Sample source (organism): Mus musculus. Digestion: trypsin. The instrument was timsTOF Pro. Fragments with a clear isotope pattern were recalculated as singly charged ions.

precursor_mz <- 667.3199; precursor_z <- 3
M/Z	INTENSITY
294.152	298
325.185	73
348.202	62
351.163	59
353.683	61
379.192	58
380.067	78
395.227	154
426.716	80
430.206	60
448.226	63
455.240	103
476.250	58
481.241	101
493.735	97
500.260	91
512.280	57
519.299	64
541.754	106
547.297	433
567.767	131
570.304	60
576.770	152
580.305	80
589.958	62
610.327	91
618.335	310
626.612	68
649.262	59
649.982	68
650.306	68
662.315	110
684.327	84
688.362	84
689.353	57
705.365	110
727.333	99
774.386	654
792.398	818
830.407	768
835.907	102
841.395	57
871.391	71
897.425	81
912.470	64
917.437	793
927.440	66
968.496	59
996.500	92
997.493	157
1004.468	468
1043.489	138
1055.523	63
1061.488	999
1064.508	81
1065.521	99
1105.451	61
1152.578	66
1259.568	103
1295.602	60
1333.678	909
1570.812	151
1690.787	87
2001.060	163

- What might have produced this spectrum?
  {"GHVPGVASSFGSSYGNTTFK": "99%"}

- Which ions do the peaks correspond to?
  395.227 [y3], 610.327 [y5], 830.407 [y7], 917.437 [y8], 1004.468 [y9], 1061.488 [y10], 1295.602 [y12], 727.333 [y14++], 294.152 [b3], 448.226 [b5], 547.297 [b6], 618.335 [b7], 705.365 [b8], 792.398 [b9], 996.500 [b11], 927.440 [b19++], 650.306 [y6-NH3], 493.735 [y9-H2O++], 1043.489 [y10-H2O], 774.386 [b9-H2O], 1065.521 [b12-H2O], 576.770 [b13-H2O++], 519.299 [a6], 968.496 [a11], 325.185 [int. PGVA]

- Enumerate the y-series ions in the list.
  y3, y5, y7, y8, y9, y10, y12 and y14.